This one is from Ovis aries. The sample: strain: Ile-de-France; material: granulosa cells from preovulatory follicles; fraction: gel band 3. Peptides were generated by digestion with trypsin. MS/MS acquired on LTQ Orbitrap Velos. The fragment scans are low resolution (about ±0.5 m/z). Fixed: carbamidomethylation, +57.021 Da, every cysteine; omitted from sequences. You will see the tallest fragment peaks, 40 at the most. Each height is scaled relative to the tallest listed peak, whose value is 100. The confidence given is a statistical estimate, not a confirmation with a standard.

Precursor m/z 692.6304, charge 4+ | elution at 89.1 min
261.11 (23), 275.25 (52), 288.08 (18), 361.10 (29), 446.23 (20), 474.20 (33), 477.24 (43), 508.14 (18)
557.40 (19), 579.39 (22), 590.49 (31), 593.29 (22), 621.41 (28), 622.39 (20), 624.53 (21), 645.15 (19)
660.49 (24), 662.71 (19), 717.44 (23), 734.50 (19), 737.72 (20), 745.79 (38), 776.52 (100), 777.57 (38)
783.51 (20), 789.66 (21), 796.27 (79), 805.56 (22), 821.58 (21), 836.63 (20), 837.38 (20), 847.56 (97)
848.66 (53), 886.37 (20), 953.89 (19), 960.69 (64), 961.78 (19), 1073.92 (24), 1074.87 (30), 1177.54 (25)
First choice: LM[Oxidation]NVFLKDSITTWEILAVSLSDKK, 99%
Error: +1.7 ppm | Explained intensity: 71% | Bonds covered: 15 of 23 | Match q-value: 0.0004 | Order taken from the database: L1-M2, N3-V4, D8-I10, T12-W13, V18-S19, S21-D22
Identified fragments:
261.11 (23) b2, 275.25 (52) y2, 288.08 (18) ?, 361.10 (29) ?, 446.23 (20) a4, 474.20 (33) b4, 477.24 (43) y4, 508.14 (18) ?
557.40 (19) ?, 579.39 (22) ?, 590.49 (31) y5, 593.29 (22) ?, 621.41 (28) b5, 622.39 (20) ?, 624.53 (21) ?, 645.15 (19) ?
660.49 (24) y6-NH3, 662.71 (19) ?, 717.44 (23) b6-NH3, 734.50 (19) b6, 737.72 (20) ?, 745.79 (38) y13++, 776.52 (100) y7, 777.57 (38) y7 iso1
783.51 (20) b13++, 789.66 (21) ?, 796.27 (79) y14++, 805.56 (22) ?, 821.58 (21) ?, 836.63 (20) y22+++, 837.38 (20) ?, 847.56 (97) y8
848.66 (53) y8 iso1, 886.37 (20) ?, 953.89 (19) y17++, 960.69 (64) y9, 961.78 (19) y9 iso1, 1073.92 (24) y10, 1074.87 (30) ?, 1177.54 (25) b10